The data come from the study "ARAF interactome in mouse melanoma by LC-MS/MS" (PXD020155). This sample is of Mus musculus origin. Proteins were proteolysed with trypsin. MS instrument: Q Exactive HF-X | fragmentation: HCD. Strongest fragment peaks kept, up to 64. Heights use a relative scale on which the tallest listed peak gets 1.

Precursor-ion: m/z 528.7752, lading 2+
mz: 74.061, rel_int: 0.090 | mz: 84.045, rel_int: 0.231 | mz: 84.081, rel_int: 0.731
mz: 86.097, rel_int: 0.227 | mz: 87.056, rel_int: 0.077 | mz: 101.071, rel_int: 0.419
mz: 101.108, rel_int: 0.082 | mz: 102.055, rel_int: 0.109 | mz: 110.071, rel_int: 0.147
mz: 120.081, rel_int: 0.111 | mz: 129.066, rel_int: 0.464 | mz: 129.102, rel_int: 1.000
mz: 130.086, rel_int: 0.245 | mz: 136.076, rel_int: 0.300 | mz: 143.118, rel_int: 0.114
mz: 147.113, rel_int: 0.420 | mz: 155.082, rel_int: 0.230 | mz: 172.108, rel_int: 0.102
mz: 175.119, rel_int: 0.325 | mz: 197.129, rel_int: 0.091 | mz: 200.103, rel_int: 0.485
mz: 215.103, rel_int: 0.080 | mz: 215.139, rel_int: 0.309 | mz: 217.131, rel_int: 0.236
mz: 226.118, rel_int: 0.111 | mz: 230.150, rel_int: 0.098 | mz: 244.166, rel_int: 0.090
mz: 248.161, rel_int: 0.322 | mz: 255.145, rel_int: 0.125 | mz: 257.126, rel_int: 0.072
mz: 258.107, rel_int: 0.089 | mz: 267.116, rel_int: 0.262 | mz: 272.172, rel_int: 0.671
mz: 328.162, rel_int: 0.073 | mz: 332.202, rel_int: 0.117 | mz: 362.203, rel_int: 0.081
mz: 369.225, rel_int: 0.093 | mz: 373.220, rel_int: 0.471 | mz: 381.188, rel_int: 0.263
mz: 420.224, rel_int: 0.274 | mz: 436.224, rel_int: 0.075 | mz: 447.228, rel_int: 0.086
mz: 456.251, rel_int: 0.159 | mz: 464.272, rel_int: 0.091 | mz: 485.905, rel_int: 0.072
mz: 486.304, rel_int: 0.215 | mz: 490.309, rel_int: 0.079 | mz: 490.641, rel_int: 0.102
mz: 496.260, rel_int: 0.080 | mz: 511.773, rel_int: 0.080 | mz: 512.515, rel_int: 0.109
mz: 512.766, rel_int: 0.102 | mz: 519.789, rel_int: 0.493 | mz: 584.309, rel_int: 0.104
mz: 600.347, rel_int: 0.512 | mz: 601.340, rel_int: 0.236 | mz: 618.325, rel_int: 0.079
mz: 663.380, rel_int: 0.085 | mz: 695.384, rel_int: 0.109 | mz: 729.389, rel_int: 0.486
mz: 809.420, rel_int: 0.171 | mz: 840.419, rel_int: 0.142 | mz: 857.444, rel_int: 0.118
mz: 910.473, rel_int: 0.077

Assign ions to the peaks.
imm T	74.06
imm E-H2O	84.05
imm L/I	86.10
imm N	87.06
a2	101.07
imm E	102.06
b2	129.07
a3	172.11
y1	175.12
b3	200.10
y2-NH3	255.15
GAQ internal	257.13
y2	272.17
b4	328.16
y3	373.22
y7-H2O++	420.22
y4	486.30
y5	600.35
y6	729.39
y7-NH3	840.42
y7	857.44
y8-H2O	910.47

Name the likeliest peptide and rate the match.
- AGAQENLTPR (99%)

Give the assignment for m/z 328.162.
The peak at m/z 328.162 belongs to b4, i.e. the first 4 residues (AGAQ), charge 1+.

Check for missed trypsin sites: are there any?
None.